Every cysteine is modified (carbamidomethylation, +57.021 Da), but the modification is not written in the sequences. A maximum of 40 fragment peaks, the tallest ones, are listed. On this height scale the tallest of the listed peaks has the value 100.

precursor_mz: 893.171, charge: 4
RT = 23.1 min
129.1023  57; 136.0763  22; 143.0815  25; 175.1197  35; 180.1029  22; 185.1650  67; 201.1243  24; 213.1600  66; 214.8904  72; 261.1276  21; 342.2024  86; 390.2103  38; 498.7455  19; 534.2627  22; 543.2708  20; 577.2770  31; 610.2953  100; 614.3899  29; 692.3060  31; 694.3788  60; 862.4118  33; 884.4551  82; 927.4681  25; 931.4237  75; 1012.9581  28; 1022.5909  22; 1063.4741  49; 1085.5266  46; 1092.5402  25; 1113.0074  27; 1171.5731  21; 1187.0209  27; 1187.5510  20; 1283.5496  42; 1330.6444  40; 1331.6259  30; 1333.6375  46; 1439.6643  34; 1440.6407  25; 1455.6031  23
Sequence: AAEANKDNLSALM(ox)VTYPSTHGVYEEGIDEICR (confidence 0.90)
Mods: oxidation on M13
Theoretical neutral mass: 3568.6450 Da
Cleavages seen: 13 of 31
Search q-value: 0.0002
Species: Brachypodium distachyon
Stretches of unproven order: E3-L9, S10-A11, L12-M13, P17-H20, G21-V22, Y23-E25, G26-I27, E29-C31
Peak assignments: [(136.0763, "imm. Y"), (143.0815, "b2"), (175.1197, "y1"), (498.7455, "b10-H2O++"), (534.2627, "b11-H2O++"), (543.2708, "b11++"), (577.2770, "y4"), (692.3060, "y5"), (862.4118, "y7"), (927.4681, "b9"), (931.4237, "y16++"), (1012.9581, "y17++"), (1063.4741, "y18++"), (1085.5266, "b11"), (1113.0074, "y19++"), (1283.5496, "y10"), (1439.6643, "y12")]

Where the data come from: The sample was prepared from Brachypodium distachyon. Sample conditions: material: leaf; health: healthy; extract: co-immunoprecipitation eluate, in-gel trypsin digest. The protease here was trypsin. Spectra from Q Exactive HF, fragmentation method HCD.